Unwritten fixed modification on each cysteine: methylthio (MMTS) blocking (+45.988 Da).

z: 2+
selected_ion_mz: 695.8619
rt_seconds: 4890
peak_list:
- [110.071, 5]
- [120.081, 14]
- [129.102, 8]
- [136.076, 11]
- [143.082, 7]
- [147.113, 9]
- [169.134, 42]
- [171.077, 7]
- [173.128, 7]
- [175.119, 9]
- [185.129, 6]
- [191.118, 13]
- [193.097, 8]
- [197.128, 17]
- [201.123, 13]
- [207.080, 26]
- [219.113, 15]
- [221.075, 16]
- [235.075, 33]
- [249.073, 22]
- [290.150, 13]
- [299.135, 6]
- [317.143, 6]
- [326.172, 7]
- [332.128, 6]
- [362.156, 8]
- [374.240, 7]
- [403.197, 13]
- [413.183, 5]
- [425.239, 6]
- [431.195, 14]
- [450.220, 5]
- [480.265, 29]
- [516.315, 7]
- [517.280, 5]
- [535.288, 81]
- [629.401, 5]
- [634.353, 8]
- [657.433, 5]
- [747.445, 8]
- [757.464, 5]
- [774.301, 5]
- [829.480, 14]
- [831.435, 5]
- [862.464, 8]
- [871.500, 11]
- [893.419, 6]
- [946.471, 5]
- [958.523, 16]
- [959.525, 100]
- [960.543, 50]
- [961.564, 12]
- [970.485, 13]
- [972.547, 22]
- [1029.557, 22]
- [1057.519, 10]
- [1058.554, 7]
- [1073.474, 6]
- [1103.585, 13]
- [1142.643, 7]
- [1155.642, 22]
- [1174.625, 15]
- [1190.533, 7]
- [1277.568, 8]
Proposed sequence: CVIAEGDLGIVQK
Posterior probability: 0.90
Modifications: only the fixed ones; Chemical formula: C59H103N15O19S2; Precursor error: +6.9 ppm; Intensity explained: 13%; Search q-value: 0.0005; Residues the ladder does not order: C1-V2, G6-D7, L8-I10, V11-Q12
Labelled peaks: y1 147.113; y3 374.240; y6 657.433; y8 829.480; y9 958.523; y10 1029.557; y11 1142.643; b2 249.073; b3 362.156; y1-H2O 129.102
Probable co-eluting peptide: M[+15.9949]SPVPDLVPGSFK (2+), giving b2 235.075; b3 332.128; b4 431.195; y5 535.288; y6 634.353; y7 747.445; y8 862.464; y9 959.525; y11 1155.642

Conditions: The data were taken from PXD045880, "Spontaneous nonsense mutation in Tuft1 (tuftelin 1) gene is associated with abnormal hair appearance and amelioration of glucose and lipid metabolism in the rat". The sample was sourced from Rattus norvegicus. Experimental condition: strain: BXH6 recombinant inbred; material: liver; genotype: wild type. Digestion enzyme: trypsin. Setup: Orbitrap Exploris 480, HCD.